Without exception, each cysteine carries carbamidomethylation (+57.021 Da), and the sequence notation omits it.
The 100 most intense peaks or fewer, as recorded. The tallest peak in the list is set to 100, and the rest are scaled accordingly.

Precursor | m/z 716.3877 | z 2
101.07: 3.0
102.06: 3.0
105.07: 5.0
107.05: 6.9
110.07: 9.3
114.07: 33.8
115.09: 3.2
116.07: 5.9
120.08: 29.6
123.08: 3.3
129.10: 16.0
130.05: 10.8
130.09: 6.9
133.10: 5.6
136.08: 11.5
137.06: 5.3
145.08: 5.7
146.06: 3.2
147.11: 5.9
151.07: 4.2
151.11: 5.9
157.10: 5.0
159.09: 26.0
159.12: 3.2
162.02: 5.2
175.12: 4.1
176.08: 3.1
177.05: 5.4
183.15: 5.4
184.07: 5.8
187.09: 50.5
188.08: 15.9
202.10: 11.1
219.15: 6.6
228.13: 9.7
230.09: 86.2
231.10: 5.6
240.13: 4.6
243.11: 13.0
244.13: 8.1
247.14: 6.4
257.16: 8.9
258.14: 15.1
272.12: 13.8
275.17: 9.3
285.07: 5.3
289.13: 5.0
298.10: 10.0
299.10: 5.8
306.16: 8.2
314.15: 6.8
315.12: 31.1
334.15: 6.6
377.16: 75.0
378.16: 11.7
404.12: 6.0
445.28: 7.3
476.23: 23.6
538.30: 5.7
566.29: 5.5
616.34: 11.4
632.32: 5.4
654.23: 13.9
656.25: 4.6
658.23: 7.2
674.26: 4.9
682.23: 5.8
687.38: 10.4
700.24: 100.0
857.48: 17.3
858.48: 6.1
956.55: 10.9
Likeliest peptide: (+43.01)-WFVVGLAGNAVQK (90%)
Modified residues: carbamylation on the N-terminus | Formula: C67H102N18O17 | Monoisotopic mass: 1430.7670 Da | Intensity explained: 46% | Bonds covered: 10 of 12 | Order not fixed by the main ion series: G8-N9, A10-V11
Peak annotations:
- y1, 147.11
- y2, 275.17
- y4, 445.28
- y6, 616.34
- y7, 687.38
- y9, 857.48
- y10, 956.55
- b1, 230.09
- b2, 377.16
- b3, 476.23
- b5, 632.32
- y1-H2O, 129.10
- y1-NH3, 130.09
- y2-H2O, 257.16
- y2-NH3, 258.14
- a1, 202.10
- int AGN, 243.11
- int AGNA, 314.15
- immonium Q, 101.07
- immonium F, 120.08
- immonium W, 159.09
- b1 iso1, 231.10
- b2 iso1, 378.16
- y9 iso1, 858.48

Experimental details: The material is from Rattus norvegicus. Recorded for this sample: method: nanoLC-MS/MS, data-dependent acquisition, label-free. The sample was digested using trypsin.